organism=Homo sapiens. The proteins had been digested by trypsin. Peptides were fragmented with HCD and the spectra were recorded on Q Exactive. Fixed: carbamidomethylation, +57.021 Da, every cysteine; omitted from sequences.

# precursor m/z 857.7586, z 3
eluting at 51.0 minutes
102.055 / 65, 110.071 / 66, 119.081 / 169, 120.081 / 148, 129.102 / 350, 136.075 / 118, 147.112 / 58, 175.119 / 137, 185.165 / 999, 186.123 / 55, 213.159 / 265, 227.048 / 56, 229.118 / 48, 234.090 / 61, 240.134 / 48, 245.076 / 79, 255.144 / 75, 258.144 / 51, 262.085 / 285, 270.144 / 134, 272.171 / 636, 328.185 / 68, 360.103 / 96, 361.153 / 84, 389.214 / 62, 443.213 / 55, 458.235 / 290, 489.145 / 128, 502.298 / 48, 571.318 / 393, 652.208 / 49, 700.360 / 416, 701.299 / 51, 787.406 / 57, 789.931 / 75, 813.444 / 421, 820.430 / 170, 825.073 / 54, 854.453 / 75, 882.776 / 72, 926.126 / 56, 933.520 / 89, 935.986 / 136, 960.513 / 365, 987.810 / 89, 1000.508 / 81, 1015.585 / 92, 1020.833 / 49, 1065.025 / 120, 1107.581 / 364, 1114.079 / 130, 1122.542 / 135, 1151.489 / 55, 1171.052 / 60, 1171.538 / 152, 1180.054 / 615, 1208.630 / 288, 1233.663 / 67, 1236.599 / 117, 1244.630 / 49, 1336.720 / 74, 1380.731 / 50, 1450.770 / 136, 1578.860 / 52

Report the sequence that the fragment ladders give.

For the precursor at m/z 857.7586 in charge state 3+, the neutral mass is 2570.254 Da.

Start at 19.018 (water plus a proton) and follow the y series from the C-terminus:
y1 175.119: +156.101 = R
y2 272.171: +97.052 = P
y? 458.235: +186.064 = possibly W, or A + D, or E + G
y? 571.318: +113.083 = L/I
y? 700.360: +129.042 = E
y? 813.444: +113.084 = L/I
y? 960.513: +147.069 = F
y? 1107.581: +147.068 = F
y? 1208.630: +101.049 = T
y? 1336.720: +128.090 = K
y? 1450.770: +114.050 = N
y? 1578.860: +128.090 = K
Gap from the last y ion to MH+: 992.40 = residues left unassigned

Beginning at a proton (1.007), read the b ions from the N-terminus:
b2 213.159: +212.152 = possibly L/I + V
b3 328.185: +115.026 = D
b4 443.213: +115.028 = D
b6 701.299: +258.086 = a gap consistent with E + E

Joining the ladders at b 701.299 and y 1578.860: 292.11 = possibly E + Y

Partial sequence: [212.152]DD[258.086][292.11]KNKTFFLEL[186.064]PR. Leu and Ile weigh the same, so both are written L.

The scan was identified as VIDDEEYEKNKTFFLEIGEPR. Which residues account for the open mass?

- VI: calculated 212.152, observed 212.152
- EE: calculated 258.085, observed 258.086
- YE: calculated 292.106, observed 292.11
- GE: calculated 186.064, observed 186.064
Its calculated mass is 2570.254 Da, and the precursor gives 2570.254.

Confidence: 0.99
Labelled peaks: 102.055 immonium E, 120.081 immonium F, 136.075 immonium Y, 175.119 y1, 185.165 a2, 213.159 b2, 229.118 ID internal, 240.134 EK-18 internal, 245.076 DE internal, 255.144 y2-17, 258.144 EK internal, 272.171 y2, 328.185 b3, 360.103 DDE internal, 443.213 b4, 458.235 y4, 489.145 DDEE internal, 571.318 y5, 700.360 y6, 701.299 b6, 789.931 y13^2+, 813.444 y7, 854.453 y14^2+, 935.986 y15^2+, 960.513 y8, 1000.508 y16^2+, 1065.025 y17^2+, 1107.581 y9, 1122.542 y18^2+, 1171.052 y19-18^2+, 1171.538 y19-17^2+, 1180.054 y19^2+, 1208.630 y10, 1236.599 y20^2+, 1336.720 y11, 1450.770 y12, 1578.860 y13